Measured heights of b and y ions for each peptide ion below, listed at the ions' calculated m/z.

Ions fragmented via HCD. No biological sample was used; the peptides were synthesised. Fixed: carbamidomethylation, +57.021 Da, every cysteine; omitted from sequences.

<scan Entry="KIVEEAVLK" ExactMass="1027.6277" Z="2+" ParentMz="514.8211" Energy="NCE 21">
<productMz>147.113 242.186 260.197 341.255 430.302 470.297 559.345 599.340 670.377 688.388 769.445 787.456 882.529 900.540</productMz>
<rel>140 250 90 60 60 20 60 30 20 220 120 1000 180 930</rel>
<label>"y1" "b2" "y2" "b3" "y4" "b4" "y5" "b5" "b6" "y6" "b7" "y7" "b8" "y8"</label>
</scan>

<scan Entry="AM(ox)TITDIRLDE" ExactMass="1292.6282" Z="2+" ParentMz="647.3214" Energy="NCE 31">
<productMz>148.060 219.080 263.087 320.127 376.171 431.219 433.212 459.739 532.273 534.259 573.795 611.803 645.357 760.384 861.431 918.471 974.515 1031.555 1075.563</productMz>
<rel>140 520 40 390 30 20 40 10 150 20 30 30 580 250 980 30 400 40 1000</rel>
<label>"y1" "b2" "y2" "b3" "y3" "y7(2+)" "b4" "b8(2+)" "y4" "b5" "b10(2+)" "y10(2+)" "y5" "y6" "y7" "b8" "y8" "b9" "y9"</label>
</scan>

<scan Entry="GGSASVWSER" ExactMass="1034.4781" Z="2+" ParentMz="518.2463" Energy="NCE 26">
<productMz>175.119 202.082 273.119 304.162 338.674 360.151 391.194 417.709 459.220 577.273 676.341 763.373 834.410 921.442</productMz>
<rel>70 210 60 50 30 50 280 40 50 1000 390 910 200 50</rel>
<label>"y1" "b3" "b4" "y2" "y5(2+)" "b5" "y3" "y7(2+)" "b6" "y4" "y5" "y6" "y7" "y8"</label>
</scan>

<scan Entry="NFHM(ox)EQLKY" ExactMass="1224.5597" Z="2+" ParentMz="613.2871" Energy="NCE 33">
<productMz>182.081 262.119 310.176 399.178 402.161 414.202 423.260 482.731 546.213 556.266 675.255 680.361 803.314 827.397 916.398 964.456</productMz>
<rel>410 120 1000 520 160 130 80 590 200 190 270 90 1000 330 800 540</rel>
<label>"y1" "b2" "y2" "b3" "b6(2+)" "y6(2+)" "y3" "y7(2+)" "b4" "y8(2+)" "b5" "y5" "b6" "y6" "b7" "y7"</label>
</scan>

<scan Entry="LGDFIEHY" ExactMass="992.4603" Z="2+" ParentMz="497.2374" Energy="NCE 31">
<productMz>171.113 286.140 319.140 433.208 448.183 561.267 708.335 823.362 880.384</productMz>
<rel>290 260 1000 70 320 280 290 210 940</rel>
<label>"b2" "b3" "y2" "b4" "y3" "y4" "y5" "y6" "y7"</label>
</scan>